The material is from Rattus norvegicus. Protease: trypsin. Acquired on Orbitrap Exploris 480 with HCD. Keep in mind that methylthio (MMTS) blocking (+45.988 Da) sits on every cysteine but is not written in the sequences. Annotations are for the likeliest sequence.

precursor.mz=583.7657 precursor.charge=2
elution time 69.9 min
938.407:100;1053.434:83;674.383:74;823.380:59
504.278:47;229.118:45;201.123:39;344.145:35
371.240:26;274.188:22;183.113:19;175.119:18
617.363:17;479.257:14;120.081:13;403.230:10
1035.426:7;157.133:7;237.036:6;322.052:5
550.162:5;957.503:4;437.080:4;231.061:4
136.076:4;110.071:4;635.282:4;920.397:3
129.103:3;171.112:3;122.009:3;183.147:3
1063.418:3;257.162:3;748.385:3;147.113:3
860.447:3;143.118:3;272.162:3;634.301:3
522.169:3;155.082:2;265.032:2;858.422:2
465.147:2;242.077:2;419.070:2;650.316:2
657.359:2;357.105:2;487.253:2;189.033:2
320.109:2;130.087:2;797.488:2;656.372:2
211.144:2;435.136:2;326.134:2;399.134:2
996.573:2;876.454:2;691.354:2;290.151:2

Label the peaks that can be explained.
175.119 [y1 +R]; 274.188 [y2 +V]; 403.230 [y3 +E]; 504.278 [y4 +T]; 617.363 [y5 +L]; 674.383 [y6 +G]; 823.380 [y7 +C]; 938.407 [y8 +D]; 1053.434 [y9 +D]; 229.118 [b2 +LD]; 344.145 [b3 +D]; 550.162 [b5 +CG]; 257.162 [y2-NH3]; 487.253 [y4-NH3]; 656.372 [y6-H2O]; 657.359 [y6-NH3]; 920.397 [y8-H2O]; 1035.426 [y9-H2O]; 326.134 [b3-H2O]; 201.123 [a2]; 522.169 [a5]; 143.118 [internal GL-CO]; 171.112 [internal GL]; 231.061 [internal DD]; 237.036 [internal DC-CO]; 265.032 [internal DC]; 272.162 [internal GLT]; 320.109 [internal CGL]; 322.052 [internal DCG]; 435.136 [internal DCGL]; 437.080 [internal DDCG]

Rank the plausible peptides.
#1 LDDCGLTEVR (99%)

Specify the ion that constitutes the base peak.
m/z 938.407 = y8; the last 8 residues (DCGLTEVR), charge 1+.